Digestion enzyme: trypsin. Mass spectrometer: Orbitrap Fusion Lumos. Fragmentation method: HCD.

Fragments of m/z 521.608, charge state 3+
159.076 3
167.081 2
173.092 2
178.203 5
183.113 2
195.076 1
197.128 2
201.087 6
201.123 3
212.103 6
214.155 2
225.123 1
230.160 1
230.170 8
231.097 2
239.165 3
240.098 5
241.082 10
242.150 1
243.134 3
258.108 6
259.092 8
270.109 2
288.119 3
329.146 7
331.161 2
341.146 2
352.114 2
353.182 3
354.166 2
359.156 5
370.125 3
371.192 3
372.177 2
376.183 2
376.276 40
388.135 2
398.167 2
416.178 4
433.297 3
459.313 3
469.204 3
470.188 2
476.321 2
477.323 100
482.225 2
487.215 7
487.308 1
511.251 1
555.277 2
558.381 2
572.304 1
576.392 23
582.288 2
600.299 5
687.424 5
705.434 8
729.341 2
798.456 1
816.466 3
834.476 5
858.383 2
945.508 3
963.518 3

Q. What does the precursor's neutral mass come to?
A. The m/z less the proton mass (1.00728), all multiplied by 3, is 1561.802 Da.

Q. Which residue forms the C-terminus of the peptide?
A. The residue is lysine (K).

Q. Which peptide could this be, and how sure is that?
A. {"ASAEQIEEEVTK[TMT6plex]": "high"}

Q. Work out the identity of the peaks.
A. 159.076 b2 | 173.092 internal AE-CO | 183.113 internal VT-H2O | 201.087 internal AE | 201.123 internal VT | 212.103 b3-H2O | 214.155 internal QI-CO | 225.123 internal IE-H2O | 230.160 y2-H2O 2+ | 230.170 tag ion | 231.097 internal EE-CO | 239.165 y2 2+ | 240.098 internal EQ-H2O | 241.082 internal EE-H2O | 242.150 internal QI | 243.134 internal IE | 258.108 internal EQ | 259.092 internal EE | 270.109 internal SAE-H2O | 288.119 internal SAE | 329.146 internal AEQ | 331.161 a4 | 341.146 b4-H2O | 353.182 internal EQI-H2O | 354.166 internal IEE-H2O | 359.156 b4 | 370.125 internal EEE-H2O | 371.192 internal EQI | 372.177 internal IEE | 376.276 y1 | 388.135 internal EEE | 416.178 internal SAEQ | 459.313 y2-H2O | 469.204 b5-H2O | 470.188 b5-NH3 | 477.323 y2 | 487.215 b5 | 558.381 y3-H2O | 572.304 a6 | 576.392 y3 | 582.288 b6-H2O | 600.299 b6 | 687.424 y4-H2O | 705.434 y4 | 729.341 b7 | 816.466 y5-H2O | 834.476 y5 | 858.383 b8 | 945.508 y6-H2O | 963.518 y6

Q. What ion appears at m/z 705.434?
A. m/z 705.434 is y4: the last 4 residues (EVTK), charge 1+.

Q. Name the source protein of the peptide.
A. Histidine--tRNA ligase, cytoplasmic (Hars1, Q61035), residues 26 to 37.

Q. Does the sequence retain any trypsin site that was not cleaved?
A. There are none.